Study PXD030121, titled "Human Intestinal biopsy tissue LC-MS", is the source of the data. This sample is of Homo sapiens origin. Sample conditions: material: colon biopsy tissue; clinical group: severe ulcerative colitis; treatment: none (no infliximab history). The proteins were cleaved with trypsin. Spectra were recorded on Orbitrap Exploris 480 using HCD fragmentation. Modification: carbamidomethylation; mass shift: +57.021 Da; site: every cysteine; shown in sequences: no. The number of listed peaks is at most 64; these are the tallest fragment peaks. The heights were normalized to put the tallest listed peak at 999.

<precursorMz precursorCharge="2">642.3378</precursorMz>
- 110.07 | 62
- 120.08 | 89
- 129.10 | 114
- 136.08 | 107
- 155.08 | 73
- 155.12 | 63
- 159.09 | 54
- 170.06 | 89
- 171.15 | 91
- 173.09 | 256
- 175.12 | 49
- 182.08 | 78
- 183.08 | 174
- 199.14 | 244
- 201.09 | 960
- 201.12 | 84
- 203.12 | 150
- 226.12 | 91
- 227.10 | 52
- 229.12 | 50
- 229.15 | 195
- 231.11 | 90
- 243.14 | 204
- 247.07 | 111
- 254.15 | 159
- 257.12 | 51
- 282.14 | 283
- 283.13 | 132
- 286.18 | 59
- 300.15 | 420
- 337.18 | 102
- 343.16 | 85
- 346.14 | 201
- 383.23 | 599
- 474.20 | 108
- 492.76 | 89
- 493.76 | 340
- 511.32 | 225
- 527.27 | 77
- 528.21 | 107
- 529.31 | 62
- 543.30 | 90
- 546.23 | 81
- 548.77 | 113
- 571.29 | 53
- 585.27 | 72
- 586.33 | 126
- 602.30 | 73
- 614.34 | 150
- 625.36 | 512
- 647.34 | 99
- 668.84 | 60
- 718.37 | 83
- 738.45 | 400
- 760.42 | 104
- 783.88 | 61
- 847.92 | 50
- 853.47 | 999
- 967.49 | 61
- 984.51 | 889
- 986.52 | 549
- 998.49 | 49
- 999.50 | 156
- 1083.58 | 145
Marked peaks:
y(2) +PL 229.15
y(3) +G 286.18
y(4) +P 383.23
y(5) +K 511.32
y(6) +N 625.36
y(7) +I 738.45
y(8) +D 853.47
y(9) +M 984.51
y(9)^2 492.76
y(10) +V 1083.58
b(2) +EA 201.09
b(3) +V 300.15
b(5) +MD 546.23
b(9) 998.49
y(9)-NH3 967.49
b(2)-H2O 183.08
b(3)-H2O 282.14
b(5)-H2O 528.21
a(2) 173.09
internal PG 155.08
internal VM-CO 203.12
internal VM 231.11
internal NK 243.14
internal MD 247.07
internal DIN 343.16
internal VMD 346.14
internal MDIN 474.20
Peptide call: EAVMDINKPGPL
Confidence: secure, 99%
Next best: none found
PTMs: none; Elemental formula: C56H94N14O18S; Precursor error: +1.5 ppm; Bond coverage: 9 of 11; Protein: Vitamin K-dependent protein S (PROS1, P07225); Residues: 402-413; Measured neutral mass: 1282.661 Da; Specificity: one end was not made by the enzyme; Residues the ladder does not order: E1-A2, P11-L12